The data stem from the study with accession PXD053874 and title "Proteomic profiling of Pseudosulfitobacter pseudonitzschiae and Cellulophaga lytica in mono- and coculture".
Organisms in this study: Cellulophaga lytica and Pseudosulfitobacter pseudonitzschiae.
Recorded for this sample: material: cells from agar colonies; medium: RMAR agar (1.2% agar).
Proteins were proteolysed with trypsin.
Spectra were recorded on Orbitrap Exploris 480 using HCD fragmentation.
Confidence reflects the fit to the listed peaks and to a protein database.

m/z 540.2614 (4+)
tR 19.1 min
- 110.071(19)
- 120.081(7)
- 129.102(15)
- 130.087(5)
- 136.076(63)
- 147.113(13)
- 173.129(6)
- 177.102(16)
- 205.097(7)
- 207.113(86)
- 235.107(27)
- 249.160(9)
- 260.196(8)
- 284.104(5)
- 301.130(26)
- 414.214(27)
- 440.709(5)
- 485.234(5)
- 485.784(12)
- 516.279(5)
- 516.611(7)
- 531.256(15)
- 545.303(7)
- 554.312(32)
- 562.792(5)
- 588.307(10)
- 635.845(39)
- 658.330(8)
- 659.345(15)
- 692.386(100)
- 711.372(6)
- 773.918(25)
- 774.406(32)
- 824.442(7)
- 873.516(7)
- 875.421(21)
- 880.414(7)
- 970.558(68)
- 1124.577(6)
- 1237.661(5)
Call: LTDPSFHHTVYMAPNHKY (toss-up); else DKGEGYVGNNFGQDLRNFK (long shot)
Observed mass: 2157.016 Da
Annotation, assuming the first: 110.071: H immonium | 120.081: F immonium | 136.076: Y immonium | 658.330: y5